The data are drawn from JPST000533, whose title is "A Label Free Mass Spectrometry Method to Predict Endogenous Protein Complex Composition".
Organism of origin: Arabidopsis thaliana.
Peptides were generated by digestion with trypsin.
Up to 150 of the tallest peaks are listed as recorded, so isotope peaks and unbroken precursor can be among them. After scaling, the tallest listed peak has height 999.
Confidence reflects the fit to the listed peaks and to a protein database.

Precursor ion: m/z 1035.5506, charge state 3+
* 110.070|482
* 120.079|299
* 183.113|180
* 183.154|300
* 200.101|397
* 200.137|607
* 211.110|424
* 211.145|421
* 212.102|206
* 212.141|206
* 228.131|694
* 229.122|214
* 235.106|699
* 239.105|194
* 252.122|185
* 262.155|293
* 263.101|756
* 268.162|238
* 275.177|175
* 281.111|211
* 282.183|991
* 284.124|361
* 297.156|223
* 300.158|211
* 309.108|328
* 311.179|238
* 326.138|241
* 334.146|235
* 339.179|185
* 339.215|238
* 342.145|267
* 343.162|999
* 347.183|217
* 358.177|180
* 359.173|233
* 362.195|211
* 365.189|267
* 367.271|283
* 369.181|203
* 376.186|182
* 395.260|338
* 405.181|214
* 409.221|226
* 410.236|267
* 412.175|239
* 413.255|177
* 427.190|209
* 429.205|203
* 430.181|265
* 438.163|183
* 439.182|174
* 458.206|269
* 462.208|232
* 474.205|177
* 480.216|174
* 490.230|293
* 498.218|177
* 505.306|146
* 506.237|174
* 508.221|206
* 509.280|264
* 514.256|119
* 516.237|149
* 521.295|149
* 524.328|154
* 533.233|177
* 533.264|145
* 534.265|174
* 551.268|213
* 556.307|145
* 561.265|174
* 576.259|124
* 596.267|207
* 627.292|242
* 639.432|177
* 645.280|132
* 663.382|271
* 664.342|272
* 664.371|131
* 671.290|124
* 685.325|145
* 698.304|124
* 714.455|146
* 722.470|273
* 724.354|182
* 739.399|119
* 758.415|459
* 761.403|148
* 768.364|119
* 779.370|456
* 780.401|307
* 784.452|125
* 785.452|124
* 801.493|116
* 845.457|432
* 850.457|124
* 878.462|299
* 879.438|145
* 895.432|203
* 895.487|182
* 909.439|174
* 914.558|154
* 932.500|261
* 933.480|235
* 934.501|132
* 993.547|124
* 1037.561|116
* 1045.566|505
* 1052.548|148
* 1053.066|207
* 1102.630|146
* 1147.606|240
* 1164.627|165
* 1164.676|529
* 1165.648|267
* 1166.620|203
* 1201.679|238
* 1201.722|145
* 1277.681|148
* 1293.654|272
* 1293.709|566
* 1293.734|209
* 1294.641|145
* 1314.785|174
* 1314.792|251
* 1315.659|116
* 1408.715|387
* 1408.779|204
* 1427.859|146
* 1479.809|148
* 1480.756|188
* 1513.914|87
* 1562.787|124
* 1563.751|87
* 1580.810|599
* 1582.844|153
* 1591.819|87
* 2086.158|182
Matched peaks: y3+ +AGK 275.177 | y5+ +FS 509.280 | y11+ 1164.627 | y12+ +E 1293.654 | y13+ +D 1408.715 | y15+ +TA 1580.810 | y20++ 1052.548 | b2+ +NI 228.131 | b3+ +D 343.162 | b4+ +F 490.230 | b5+ +A 561.265 | y11-NH3+ 1147.606 | y15-H2O+ 1562.787 | y15-NH3+ 1563.751 | b2-NH3+ 211.110 | b3-NH3+ 326.138 | a2+ 200.137 | F immonium 120.079
Matches:
* NIDFAQAAGLPLAIETADEGLVRTEFSAGK - 90%
Modified residues: none
Calculated monoisotopic mass: 3103.5826 Da
Precursor mass error: +15.3 ppm
Share of listed intensity explained: 18%
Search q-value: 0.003
Precursor neutral mass: 3103.630 Da